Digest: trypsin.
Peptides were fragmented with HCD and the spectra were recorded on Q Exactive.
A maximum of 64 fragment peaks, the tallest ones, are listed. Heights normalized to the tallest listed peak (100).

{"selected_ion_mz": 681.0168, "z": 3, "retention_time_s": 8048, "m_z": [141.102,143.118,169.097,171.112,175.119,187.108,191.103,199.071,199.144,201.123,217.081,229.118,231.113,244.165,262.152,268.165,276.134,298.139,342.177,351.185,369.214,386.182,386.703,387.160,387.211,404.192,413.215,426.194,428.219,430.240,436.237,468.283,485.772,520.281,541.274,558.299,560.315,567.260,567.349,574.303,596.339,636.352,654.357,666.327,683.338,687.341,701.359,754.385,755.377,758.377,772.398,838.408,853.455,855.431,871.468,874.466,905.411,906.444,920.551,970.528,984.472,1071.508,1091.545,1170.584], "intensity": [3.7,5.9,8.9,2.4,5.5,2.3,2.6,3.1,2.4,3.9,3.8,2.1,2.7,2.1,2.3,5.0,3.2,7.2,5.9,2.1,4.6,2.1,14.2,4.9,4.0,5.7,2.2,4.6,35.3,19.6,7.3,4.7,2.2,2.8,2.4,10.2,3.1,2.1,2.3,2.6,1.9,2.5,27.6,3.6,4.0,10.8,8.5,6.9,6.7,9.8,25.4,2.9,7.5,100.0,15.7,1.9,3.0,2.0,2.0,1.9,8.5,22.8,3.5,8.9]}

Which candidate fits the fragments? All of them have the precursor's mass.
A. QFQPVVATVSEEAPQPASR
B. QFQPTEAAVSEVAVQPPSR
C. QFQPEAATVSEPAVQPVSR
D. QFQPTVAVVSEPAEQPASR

It is D, QFQPTVAVVSEPAEQPASR.

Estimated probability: 0.99
Peak annotations: 855.431 y8; 428.219 y8^2; 772.398 b7; 1071.508 y10; 430.240 y4; 871.468 b8; 687.341 y6; 558.299 y5; 758.377 y7; 169.097 int PA; 1170.584 y11; 984.472 y9; 701.359 b6; 853.455 b8-18; 298.139 int EPA; 754.385 b7-18; 755.377 b7-17; 143.118 int VA-28; 404.192 b3; 175.119 y1; 468.283 int PTVAV; 369.214 int PTVA; 201.123 int TV; 217.081 int SE; 141.102 int PA-28; 276.134 b2; 199.071 int SE-18; 838.408 y8-17; 171.112 int VA; 199.144 int VV; 541.274 y5-17; 187.108 int VS; 262.152 y2; 567.349 int PTVAVV; 413.215 y4-17; 386.182 b3-18; 970.528 b9